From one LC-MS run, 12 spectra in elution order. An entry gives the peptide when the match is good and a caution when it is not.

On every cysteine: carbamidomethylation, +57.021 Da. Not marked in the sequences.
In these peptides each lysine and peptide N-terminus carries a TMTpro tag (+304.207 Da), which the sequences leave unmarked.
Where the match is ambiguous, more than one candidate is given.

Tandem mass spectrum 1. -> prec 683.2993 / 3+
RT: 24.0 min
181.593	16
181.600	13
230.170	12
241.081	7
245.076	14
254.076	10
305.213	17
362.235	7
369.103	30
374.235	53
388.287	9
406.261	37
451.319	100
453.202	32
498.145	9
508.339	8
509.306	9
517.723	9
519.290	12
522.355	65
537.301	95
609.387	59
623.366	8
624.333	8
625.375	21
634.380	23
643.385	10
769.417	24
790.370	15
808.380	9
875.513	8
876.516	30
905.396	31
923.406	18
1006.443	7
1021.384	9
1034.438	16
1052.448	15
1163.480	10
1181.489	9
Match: TMSS(ph)DDEECSAK
Match probability: 0.98
Not ruled out: none close
Modifications: phosphorylation on S4
Calculated mass: 2046.8772 Da
Matched intensity: 56%
Cleavages seen: 8 of 11
Precursor neutral mass: 2046.876 Da
Annotation: int DE at 245.076, cleaved tag at 305.213, b1 at 406.261, y1 at 451.319, a2 at 509.306, b2-H2O at 519.290, y2 at 522.355, b2 at 537.301, y3 at 609.387, b3 at 624.333, y4 at 769.417, b5-H3PO4 at 808.380, b6-H3PO4 at 923.406, b6 at 1021.384, b7-H3PO4 at 1052.448, b8-H3PO4 at 1181.489

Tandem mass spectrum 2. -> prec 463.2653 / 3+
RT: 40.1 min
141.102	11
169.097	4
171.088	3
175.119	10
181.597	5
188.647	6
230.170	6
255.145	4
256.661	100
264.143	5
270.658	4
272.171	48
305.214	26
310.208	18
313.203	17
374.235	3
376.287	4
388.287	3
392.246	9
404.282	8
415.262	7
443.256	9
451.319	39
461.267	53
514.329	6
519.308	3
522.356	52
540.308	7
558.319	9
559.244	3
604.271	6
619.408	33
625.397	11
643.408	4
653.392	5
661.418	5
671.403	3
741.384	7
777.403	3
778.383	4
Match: SS(ph)PLPAK
Match probability: 0.98
Not ruled out: none close
Modifications: phosphorylation on S2
Calculated mass: 1386.7769 Da
Matched intensity: 43%
Cleavages seen: 5 of 6
Precursor neutral mass: 1386.774 Da
Annotation: cleaved tag at 305.214, y3(2+) at 310.208, b1 at 392.246, y1 at 451.319, b2-H3PO4 at 461.267, y2 at 522.356, b3-H3PO4 at 558.319, b2 at 559.244, y3 at 619.408, b4-H3PO4 at 671.403

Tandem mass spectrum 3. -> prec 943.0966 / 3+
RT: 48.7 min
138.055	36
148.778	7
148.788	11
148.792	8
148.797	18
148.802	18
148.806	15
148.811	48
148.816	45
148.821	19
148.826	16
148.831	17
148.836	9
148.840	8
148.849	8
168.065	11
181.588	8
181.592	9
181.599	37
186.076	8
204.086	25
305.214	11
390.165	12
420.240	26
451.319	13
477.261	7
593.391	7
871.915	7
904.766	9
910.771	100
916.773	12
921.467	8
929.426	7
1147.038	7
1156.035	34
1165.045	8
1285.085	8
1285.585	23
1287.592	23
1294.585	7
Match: DGPLGEDSERY(ph)DEEEEAAK
Match probability: 0.35
Not ruled out: DGPLGEDS(ph)ERYDEEEEAAK (prob. 0.25)
Precursor neutral mass: 2826.268 Da
Annotation (best match): cleaved tag at 305.214, b1 at 420.240, y1 at 451.319, b2 at 477.261, y3 at 593.391

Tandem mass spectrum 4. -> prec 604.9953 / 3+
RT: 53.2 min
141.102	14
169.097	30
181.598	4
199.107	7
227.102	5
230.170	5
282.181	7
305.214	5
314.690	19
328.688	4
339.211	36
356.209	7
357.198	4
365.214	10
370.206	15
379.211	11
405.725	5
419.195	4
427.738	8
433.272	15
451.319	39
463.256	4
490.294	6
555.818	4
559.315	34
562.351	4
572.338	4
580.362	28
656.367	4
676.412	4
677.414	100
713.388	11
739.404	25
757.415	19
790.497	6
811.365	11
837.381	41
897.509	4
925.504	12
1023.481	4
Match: QGS(ph)PTPALPEK
Match probability: 0.99
Not ruled out: none close
Modifications: phosphorylation on S3
Calculated mass: 1811.9680 Da
Matched intensity: 73%
Cleavages seen: 6 of 10
Precursor neutral mass: 1811.964 Da
Annotation: int PA-CO at 141.102, int PA at 169.097, int PT at 199.107, int PE at 227.102, int PAL at 282.181, cleaved tag at 305.214, y3(2+) at 339.211, b1 at 433.272, y1 at 451.319, b2 at 490.294, b3-H3PO4 at 559.315, y2-H2O at 562.351, p-H3PO4(3+) at 572.338, y2 at 580.362, b4-H3PO4 at 656.367, y3 at 677.414, b5-H3PO4 at 757.415, y4 at 790.497, b5-H2O at 837.381, b7-H3PO4 at 925.504, b7 at 1023.481

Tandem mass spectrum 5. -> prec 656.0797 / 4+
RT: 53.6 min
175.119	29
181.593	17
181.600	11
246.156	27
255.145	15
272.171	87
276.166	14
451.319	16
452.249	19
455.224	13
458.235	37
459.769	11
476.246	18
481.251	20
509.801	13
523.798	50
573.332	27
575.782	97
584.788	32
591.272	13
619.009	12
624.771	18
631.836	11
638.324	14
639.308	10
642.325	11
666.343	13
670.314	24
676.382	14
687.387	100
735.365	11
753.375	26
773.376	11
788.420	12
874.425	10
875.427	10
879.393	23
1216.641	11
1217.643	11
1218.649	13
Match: RSEGALQVLDPGSRT(ph)PDGEPR
Match probability: 0.60
Not ruled out: RSEGALQVLDPGS(ph)RTPDGEPR (prob. 0.25)
Precursor neutral mass: 2620.290 Da
Annotation (best match): y1 at 175.119, y2-NH3 at 255.145, y2 at 272.171, y4 at 458.235, b6(2+) at 459.769, b7(2+) at 523.798, b8(2+) at 573.332, y11-H3PO4(2+) at 575.782, y11(2+) at 624.771, y6 at 670.314, b10(2+) at 687.387, b5-NH3 at 788.420

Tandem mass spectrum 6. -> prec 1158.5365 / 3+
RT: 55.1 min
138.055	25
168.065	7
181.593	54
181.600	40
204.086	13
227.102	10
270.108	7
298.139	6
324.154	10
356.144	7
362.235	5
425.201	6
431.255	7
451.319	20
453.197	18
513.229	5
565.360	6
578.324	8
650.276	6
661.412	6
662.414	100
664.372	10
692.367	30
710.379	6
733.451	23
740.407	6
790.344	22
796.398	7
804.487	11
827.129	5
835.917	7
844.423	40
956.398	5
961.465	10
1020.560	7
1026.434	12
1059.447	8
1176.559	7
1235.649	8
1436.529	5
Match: GS(ph)FNPGDASGPEAAGSPPEEGGTSEAAPNK
Match probability: 0.90
Not ruled out: none close
Modifications: phosphorylation on S2
Calculated mass: 3472.5917 Da
Matched intensity: 64%
Cleavages seen: 11 of 29
Precursor neutral mass: 3472.588 Da
Annotation: int PE at 227.102, int PGD at 270.108, int PEA at 298.139, int PPE at 324.154, int PEE at 356.144, b1 at 362.235, b2-H3PO4 at 431.255, y1 at 451.319, int PPEE at 453.197, int PEAAGS at 513.229, y2 at 565.360, b3-H3PO4 at 578.324, y3 at 662.414, b4-H3PO4 at 692.367, y4 at 733.451, b4 at 790.344, y5 at 804.487, y14-NH3(2+) at 835.917, y14(2+) at 844.423, b7-H3PO4 at 961.465, y7 at 1020.560, b7 at 1059.447, b10-H3PO4 at 1176.559, y10 at 1235.649

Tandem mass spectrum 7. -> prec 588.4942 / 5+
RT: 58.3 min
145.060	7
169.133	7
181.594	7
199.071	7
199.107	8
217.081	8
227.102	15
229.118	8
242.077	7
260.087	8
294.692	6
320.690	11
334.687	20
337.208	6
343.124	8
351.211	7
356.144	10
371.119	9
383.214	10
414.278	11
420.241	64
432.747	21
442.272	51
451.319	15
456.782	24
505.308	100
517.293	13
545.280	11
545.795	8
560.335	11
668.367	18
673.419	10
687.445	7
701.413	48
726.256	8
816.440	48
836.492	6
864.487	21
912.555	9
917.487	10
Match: HPEPVPEEGS(ph)EDELPPQVHK
Match probability: 0.99
Not ruled out: none close
Modifications: phosphorylation on S10
Calculated mass: 2937.4407 Da
Matched intensity: 54%
Cleavages seen: 10 of 19
Precursor neutral mass: 2937.435 Da
Annotation: int PE-CO at 199.107, int PE at 227.102, y2(2+) at 294.692, b3(2+) at 334.687, y6(3+) at 337.208, int PEE at 356.144, b4(2+) at 383.214, a1 at 414.278, b5(2+) at 432.747, b1 at 442.272, y1 at 451.319, y5(2+) at 456.782, y6(2+) at 505.308, b7(2+) at 545.795, b3 at 668.367, y3 at 687.445, a5 at 836.492, b5 at 864.487, y5 at 912.555

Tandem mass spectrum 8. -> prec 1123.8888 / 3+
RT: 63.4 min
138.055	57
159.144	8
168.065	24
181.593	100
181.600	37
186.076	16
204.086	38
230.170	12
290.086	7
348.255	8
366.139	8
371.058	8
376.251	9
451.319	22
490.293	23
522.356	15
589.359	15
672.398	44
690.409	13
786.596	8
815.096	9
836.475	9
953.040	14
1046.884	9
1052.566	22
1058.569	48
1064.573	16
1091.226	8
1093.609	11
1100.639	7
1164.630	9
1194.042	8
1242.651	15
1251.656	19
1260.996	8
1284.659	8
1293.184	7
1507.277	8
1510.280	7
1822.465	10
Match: ANVTPQS(ph)S(ph)SELRPTTTAALGSGQEAK
Match probability: 0.20
Not ruled out: ANVTPQS(ph)SS(ph)ELRPTTTAALGSGQEAK (prob. 0.15); ANVT(ph)PQS(ph)SSELRPTTTAALGSGQEAK (prob. 0.10); ANVT(ph)PQSS(ph)SELRPTTTAALGSGQEAK (prob. 0.10)
Precursor neutral mass: 3368.645 Da
Annotation (best match): a1 at 348.255, b1 at 376.251, y1 at 451.319, b2 at 490.293, y2 at 522.356, b3 at 589.359, b4-H2O at 672.398, b4 at 690.409, y5 at 836.475, y16(2+) at 953.040, y18-NH3(2+) at 1052.566, p-H3PO4(3+) at 1091.226, y8 at 1093.609

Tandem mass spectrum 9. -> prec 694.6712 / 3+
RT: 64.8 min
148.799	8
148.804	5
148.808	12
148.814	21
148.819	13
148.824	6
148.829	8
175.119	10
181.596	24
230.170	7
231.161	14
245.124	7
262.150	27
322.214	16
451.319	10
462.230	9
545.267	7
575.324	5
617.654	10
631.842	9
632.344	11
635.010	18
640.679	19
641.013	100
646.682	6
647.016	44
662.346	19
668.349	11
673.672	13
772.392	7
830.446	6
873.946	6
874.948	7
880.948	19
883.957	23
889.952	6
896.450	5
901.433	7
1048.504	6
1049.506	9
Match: RLS(ph)TQFENLM(ox)AESR
Match probability: 0.85
Not ruled out: none close
Modifications: phosphorylation on S3 and oxidation on M10
Calculated mass: 2080.9937 Da
Matched intensity: 23%
Cleavages seen: 4 of 13
Precursor neutral mass: 2080.992 Da
Annotation: y1 at 175.119, b1(2+) at 231.161, y2-NH3 at 245.124, y2 at 262.150, b3-H3PO4(2+) at 322.214, y4 at 462.230, y5-CH4SO at 545.267, b8-H3PO4(2+) at 631.842, b8-H3PO4(2+) iso1 at 632.344, y7-CH4SO at 772.392, y8-CH4SO at 901.433, y9-CH4SO at 1048.504

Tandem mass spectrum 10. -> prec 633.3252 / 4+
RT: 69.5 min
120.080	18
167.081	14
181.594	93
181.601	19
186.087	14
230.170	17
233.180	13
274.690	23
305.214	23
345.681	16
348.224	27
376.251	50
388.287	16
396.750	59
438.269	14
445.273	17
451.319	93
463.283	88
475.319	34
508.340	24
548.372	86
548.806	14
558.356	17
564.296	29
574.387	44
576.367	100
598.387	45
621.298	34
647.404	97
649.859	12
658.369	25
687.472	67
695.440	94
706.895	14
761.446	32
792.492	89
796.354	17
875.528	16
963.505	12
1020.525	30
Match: ASIANSDGPPAGSQT(ph)PPFK
Match probability: 0.95
Not ruled out: none close
Modifications: phosphorylation on T15
Calculated mass: 2529.2762 Da
Matched intensity: 69%
Cleavages seen: 11 of 18
Precursor neutral mass: 2529.272 Da
Annotation: imm(F) at 120.080, int AN at 186.087, cleaved tag at 305.214, y3(2+) at 348.224, b1 at 376.251, y4(2+) at 396.750, y5-H3PO4(2+) at 438.269, b2-H2O at 445.273, y1 at 451.319, b2 at 463.283, a3 at 548.372, b3-H2O at 558.356, b3 at 576.367, y2 at 598.387, b4 at 647.404, y10-H3PO4(2+) at 658.369, y3 at 695.440, y11-H3PO4(2+) at 706.895, b5 at 761.446, y4 at 792.492, y5-H3PO4 at 875.528, b7 at 963.505, b8 at 1020.525

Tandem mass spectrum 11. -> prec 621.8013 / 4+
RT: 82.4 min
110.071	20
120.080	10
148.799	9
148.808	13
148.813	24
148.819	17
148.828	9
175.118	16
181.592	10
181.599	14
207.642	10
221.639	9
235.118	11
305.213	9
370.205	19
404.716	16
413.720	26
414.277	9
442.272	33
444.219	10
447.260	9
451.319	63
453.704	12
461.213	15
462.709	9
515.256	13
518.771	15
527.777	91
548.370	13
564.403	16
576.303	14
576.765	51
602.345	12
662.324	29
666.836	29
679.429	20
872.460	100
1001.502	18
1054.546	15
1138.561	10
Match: HLS(ph)DSLDPPHEPLFAGPDR
Match probability: 0.90
Not ruled out: HLSDS(ph)LDPPHEPLFAGPDR (prob. 0.05)
Modifications: phosphorylation on S3
Calculated mass: 2483.1807 Da
Matched intensity: 68%
Cleavages seen: 10 of 18
Precursor neutral mass: 2483.176 Da
Annotation (best match): imm(H) at 110.071, imm(F) at 120.080, y1 at 175.118, b1(2+) at 221.639, int PH at 235.118, cleaved tag at 305.213, b4-H3PO4(2+) at 370.205, b5-H3PO4(2+) at 413.720, a1 at 414.277, b1 at 442.272, y4 at 444.219, b5-H2O(2+) at 453.704, int PPHE at 461.213, b5(2+) at 462.709, y5 at 515.256, b7-H3PO4(2+) at 527.777, b8-H3PO4(2+) at 576.303, b7(2+) at 576.765, y6 at 662.324, y12(2+) at 666.836, y8 at 872.460, y9 at 1001.502, b7-H3PO4 at 1054.546, y10 at 1138.561

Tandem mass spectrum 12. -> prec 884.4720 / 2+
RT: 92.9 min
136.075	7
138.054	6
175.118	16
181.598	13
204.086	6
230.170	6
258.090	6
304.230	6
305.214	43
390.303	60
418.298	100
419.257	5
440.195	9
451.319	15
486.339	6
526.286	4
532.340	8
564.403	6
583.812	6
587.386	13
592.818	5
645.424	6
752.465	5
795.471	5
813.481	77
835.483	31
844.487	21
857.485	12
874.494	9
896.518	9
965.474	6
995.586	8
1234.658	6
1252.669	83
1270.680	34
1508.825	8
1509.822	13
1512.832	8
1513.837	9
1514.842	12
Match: IPCVT(ph)PETVVIR
Match probability: 0.99
Not ruled out: none close
Modifications: phosphorylation on T5
Calculated mass: 1766.9326 Da
Matched intensity: 67%
Cleavages seen: 5 of 11
Precursor neutral mass: 1766.929 Da
Annotation: y1 at 175.118, int PC at 258.090, cleaved tag at 305.214, a1 at 390.303, b1 at 418.298, y4 at 486.339, int PETVV at 526.286, y5 at 587.386, y7-H2O at 795.471, y7 at 813.481, p-H3PO4(2+) at 835.483, b5-H3PO4 at 857.485, y8-H3PO4 at 896.518, y9-H3PO4 at 995.586, y11-H3PO4 at 1252.669

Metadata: This one is from Mus musculus. Recorded for this sample: strain: Collaborative Cross strains (mixed in multiplex); material: heart; treatment: fasted 6 hours; extract: Fe-NTA phosphopeptide enrichment; multiplexed samples: male and female mice of 58 Collaborative Cross strains plus pooled reference. Digestion: trypsin. Ions fragmented via HCD.